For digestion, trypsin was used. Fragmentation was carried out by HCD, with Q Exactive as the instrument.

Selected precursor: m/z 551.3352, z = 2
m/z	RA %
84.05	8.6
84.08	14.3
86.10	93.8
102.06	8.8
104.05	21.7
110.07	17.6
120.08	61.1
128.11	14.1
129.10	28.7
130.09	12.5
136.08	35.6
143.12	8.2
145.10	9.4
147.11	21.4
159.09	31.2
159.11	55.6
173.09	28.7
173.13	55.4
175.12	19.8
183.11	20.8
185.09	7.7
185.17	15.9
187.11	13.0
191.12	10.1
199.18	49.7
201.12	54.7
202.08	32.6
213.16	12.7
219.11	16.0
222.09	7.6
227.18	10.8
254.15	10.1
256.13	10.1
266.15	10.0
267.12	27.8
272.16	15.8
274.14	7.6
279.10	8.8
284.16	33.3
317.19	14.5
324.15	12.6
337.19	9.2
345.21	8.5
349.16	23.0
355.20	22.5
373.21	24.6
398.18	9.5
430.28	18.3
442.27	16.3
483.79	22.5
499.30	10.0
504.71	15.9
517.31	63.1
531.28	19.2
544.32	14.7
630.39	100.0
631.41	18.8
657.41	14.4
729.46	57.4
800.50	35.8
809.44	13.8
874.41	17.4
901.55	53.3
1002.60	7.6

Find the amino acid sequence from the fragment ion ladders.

Given a precursor m/z of 551.3352 and a charge of 2+, the neutral mass equals 1100.656 Da.

y series, C-terminal end first, starting from the mass of water plus a proton (19.018):
y1 175.12: +156.10 = R
y3 317.19: +142.07 = a gap consistent with A + A
y4 430.28: +113.09 = L/I
y5 517.31: +87.03 = S
y6 630.39: +113.08 = L/I
y7 729.46: +99.07 = V
y8 800.50: +71.04 = A
y9 901.55: +101.05 = T
y10 1002.60: +101.05 = T
Subtracting the last y ion from MH+: 99.06 = V

b ions, from the N-terminus, starting at a proton (1.007):
b2 201.12: +200.11 = tentatively L/I + S, or T + V, order unknown
b4 373.21: +172.09 = tentatively A + T, order unknown

What the steps support is VTTAVLSL{142.07}R; they leave the rest open. I and L are not distinguished.

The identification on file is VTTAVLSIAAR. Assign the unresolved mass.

- AA: calculated 142.074, observed 142.07
Peptide mass: 1100.655 Da (calculated).

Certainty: 99%
Peak labels:
- 175.12: y1
- 317.19: y3
- 430.28: y4
- 517.31: y5
- 630.39: y6
- 729.46: y7
- 800.50: y8
- 901.55: y9
- 1002.60: y10
- 201.12: b2
- 373.21: b4
- 499.30: y5-H2O
- 442.27: y9-H2O²⁺
- 183.11: b2-H2O
- 284.16: b3-H2O
- 355.20: b4-H2O
- 173.13: a2
- 345.21: a4
- 145.10: int(TA-CO)
- 173.09: int(TA)
- 185.17: int(VL-CO)
- 213.16: int(VL)
- 254.15: int(TAV-H2O)
- 256.13: int(TTA-H2O)
- 272.16: int(TAV)
- 274.14: int(TTA)
- 86.10: Imm-L/I